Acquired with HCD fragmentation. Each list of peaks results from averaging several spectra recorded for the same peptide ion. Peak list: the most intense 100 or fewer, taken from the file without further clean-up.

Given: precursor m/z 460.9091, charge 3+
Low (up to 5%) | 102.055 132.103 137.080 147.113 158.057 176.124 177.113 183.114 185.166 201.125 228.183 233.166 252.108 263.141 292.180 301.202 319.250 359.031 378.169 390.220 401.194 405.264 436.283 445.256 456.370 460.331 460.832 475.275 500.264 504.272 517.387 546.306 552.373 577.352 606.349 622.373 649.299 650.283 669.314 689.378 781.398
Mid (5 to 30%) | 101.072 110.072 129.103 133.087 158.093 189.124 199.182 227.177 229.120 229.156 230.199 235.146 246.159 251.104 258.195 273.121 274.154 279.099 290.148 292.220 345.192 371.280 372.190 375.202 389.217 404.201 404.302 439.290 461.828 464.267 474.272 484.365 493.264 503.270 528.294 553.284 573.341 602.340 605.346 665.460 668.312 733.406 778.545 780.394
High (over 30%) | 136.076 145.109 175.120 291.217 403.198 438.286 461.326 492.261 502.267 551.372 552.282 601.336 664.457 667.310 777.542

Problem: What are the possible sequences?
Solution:
1. [+144.1021]-EEVVIDYVDR (high)

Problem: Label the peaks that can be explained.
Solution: y(1) +R (175.120), y(2) +D (290.148), y(3) +V (389.217), y(4) +Y (552.282), y(5) +D (667.310), y(6) +I (780.394), b(1) +[+144.1021]-E (274.154), b(2) +E (403.198), b(3) +V (502.267), b(4) +V (601.336), y(1)-NH3 (158.093), y(2)-NH3 (273.121), y(3)-NH3 (372.190), y(5)-H2O (649.299), y(5)-NH3 (650.283), a(1) (246.159), a(2) (375.202), a(3) (474.272), a(4) (573.341), internal EV-CO (201.125), internal EV (229.120), internal YV-CO (235.146), internal DY-CO (251.104), internal YV (263.141), internal DY (279.099), internal DYV (378.169), Imm-E (102.055), Imm-Y (136.076), intact tag (145.109), Imm-Y 13C (137.080), y(1) 13C (176.124), internal DY-CO 13C (252.108), y(3) 13C (390.220), b(2) 13C (404.201), a(3) 13C (475.275), b(3) 13C (503.270), b(3) 13C2 (504.272), y(4) 13C (553.284), b(4) 13C (602.340), y(5) 13C (668.312), y(5) 13C2 (669.314), y(6) 13C (781.398)